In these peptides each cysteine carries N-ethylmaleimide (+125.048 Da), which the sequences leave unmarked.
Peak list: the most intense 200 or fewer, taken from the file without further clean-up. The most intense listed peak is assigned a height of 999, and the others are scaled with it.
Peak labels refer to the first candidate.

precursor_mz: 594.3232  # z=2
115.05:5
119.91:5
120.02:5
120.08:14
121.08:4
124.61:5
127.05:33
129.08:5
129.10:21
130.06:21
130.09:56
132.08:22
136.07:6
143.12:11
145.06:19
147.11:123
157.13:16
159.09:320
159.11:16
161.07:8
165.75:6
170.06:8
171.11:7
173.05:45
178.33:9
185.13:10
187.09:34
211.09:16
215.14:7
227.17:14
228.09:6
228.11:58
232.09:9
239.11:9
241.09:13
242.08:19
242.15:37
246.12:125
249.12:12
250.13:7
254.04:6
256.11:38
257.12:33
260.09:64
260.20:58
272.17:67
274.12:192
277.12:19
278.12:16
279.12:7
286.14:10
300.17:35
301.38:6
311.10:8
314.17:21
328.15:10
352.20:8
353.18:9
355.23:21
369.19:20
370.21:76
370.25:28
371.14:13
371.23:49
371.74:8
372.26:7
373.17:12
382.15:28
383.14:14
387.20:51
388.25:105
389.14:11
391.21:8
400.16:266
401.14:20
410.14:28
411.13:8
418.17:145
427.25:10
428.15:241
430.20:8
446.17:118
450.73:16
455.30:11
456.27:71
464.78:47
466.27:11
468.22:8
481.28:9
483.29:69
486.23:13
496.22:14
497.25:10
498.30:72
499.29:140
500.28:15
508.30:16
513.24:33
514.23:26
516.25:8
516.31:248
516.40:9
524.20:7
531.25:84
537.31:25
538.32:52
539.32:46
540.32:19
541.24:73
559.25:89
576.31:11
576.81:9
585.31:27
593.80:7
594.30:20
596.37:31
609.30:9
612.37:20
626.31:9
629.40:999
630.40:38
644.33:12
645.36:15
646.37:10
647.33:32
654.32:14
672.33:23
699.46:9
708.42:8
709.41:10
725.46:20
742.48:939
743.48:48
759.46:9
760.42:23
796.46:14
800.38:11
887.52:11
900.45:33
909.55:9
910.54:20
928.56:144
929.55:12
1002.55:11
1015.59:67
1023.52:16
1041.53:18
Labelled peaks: 147.11 (y1 +K) | 260.20 (y2 +I) | 388.25 (y3 +Q) | 516.31 (y4 +Q) | 629.40 (y5 +I) | 742.48 (y6 +I) | 371.74 (y6^2) | 928.56 (y7 +W) | 464.78 (y7^2) | 1015.59 (y8 +S) | 508.30 (y8^2) | 173.05 (b2 +GD) | 260.09 (b3 +S) | 446.17 (b4 +W) | 559.25 (b5 +I) | 672.33 (b6 +I) | 800.38 (b7 +Q) | 1041.53 (b9 +QI) | 129.10 (y1-H2O) | 130.09 (y1-NH3) | 370.25 (y3-H2O) | 371.23 (y3-NH3) | 498.30 (y4-H2O) | 499.29 (y4-NH3) | 612.37 (y5-NH3) | 725.46 (y6-NH3) | 456.27 (y7-NH3^2) | 242.08 (b3-H2O) | 428.15 (b4-H2O) | 541.24 (b5-H2O) | 654.32 (b6-H2O) | 1023.52 (b9-H2O) | 145.06 (a2) | 232.09 (a3) | 418.17 (a4) | 531.25 (a5) | 644.33 (a6) | 585.31 (prec-H2O^2) | 227.17 (internal II) | 242.15 (internal IQ) | 246.12 (internal SW-CO) | 256.11 (internal SW-H2O) | 257.12 (internal QQ) | 272.17 (internal WI-CO) | 274.12 (internal SW) | 300.17 (internal WI) | 355.23 (internal IIQ) | 369.19 (internal SWI-H2O) | 370.21 (internal IQQ) | 371.14 (internal DSW-H2O) | 387.20 (internal SWI) | 389.14 (internal DSW) | 483.29 (internal IIQQ) | 159.09 (imm W) | 630.40 (y5 isotope) | 743.48 (y6 isotope) | 929.55 (y7 isotope)
Proposed sequence: GDSWIIQQIK, possible, 60% or GDSWLIQQIK, unlikely, 35%
These differ only by I and L, which have the same mass.
Measured neutral mass: 1186.632 Da

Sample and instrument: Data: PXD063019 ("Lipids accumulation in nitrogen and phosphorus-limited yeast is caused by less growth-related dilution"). The study covers Yarrowia lipolytica and Rhodotorula toruloides. Experimental condition: strain: IFO0880; material: cells; method: label-free data-dependent acquisition, Orbitrap Fusion Lumos. Proteins were cut into peptides with trypsin. Spectra were acquired by HCD fragmentation.